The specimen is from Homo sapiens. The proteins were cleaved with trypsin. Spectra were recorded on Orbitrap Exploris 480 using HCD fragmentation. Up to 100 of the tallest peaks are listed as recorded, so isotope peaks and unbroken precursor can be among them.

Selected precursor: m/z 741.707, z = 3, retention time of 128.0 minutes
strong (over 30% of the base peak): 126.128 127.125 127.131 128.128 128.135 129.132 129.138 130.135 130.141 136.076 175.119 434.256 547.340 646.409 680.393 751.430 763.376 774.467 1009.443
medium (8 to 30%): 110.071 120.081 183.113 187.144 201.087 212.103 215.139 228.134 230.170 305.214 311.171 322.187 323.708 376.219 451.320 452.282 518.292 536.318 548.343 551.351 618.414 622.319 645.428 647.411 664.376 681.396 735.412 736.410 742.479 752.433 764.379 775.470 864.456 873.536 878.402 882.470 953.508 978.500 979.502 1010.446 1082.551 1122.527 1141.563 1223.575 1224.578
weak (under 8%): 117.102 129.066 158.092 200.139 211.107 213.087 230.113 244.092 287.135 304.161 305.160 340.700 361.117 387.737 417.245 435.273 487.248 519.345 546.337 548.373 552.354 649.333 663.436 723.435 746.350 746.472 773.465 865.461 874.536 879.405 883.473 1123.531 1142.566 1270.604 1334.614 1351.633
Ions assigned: 175.119 (y1); 322.187 (y2); 435.273 (y3); 536.318 (y4); 664.376 (y5); 735.412 (y6); 864.456 (y7); 978.500 (y8); 1141.563 (y9); 1270.604 (y10); 452.282 (b1); 551.351 (b2); 680.393 (b3); 751.430 (b4); 882.470 (b5); 953.508 (b6); 1082.551 (b7); 158.092 (y1-17); 305.160 (y2-17); 723.435 (a4); 120.081 (Imm-F); 136.076 (Imm-Y); 305.214 (tag ion); 126.128 (reporter); 127.125 (reporter); 127.131 (reporter); 128.128 (reporter); 128.135 (reporter); 129.132 (reporter); 129.138 (reporter); 130.135 (reporter); 130.141 (reporter); 552.354 (b2 isotope); 681.396 (b3 isotope); 736.410 (y6 isotope); 752.433 (b4 isotope); 865.461 (y7 isotope); 883.473 (b5 isotope); 979.502 (y8 isotope); 1142.566 (y9 isotope)
Call: [+304.2071]-FVEAMAEYNEAQTLFR (almost certain)
Calculated mass: 2222.1002 Da
Matched intensity: 49%
Bond coverage: 15 of 15
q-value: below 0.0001
Protein: Syntaxin-2 (STX2, P32856)
Protein's organism: Homo sapiens
Neutral mass: 2222.099 Da
Order not fixed by the main ion series: none
Another precursor seems to contribute: [+304.2071]-ELVQVQTLMDNMTLER, charge 3, m/z 742.06; its peaks: 304.161 (y2); 417.245 (y3); 518.292 (y4); 547.340 (b2); 646.409 (b3); 649.333 (y5); 763.376 (y6); 774.467 (b4); 873.536 (b5); 878.402 (y7); 1009.443 (y8); 1122.527 (y9); 1223.575 (y10); 1351.633 (y11)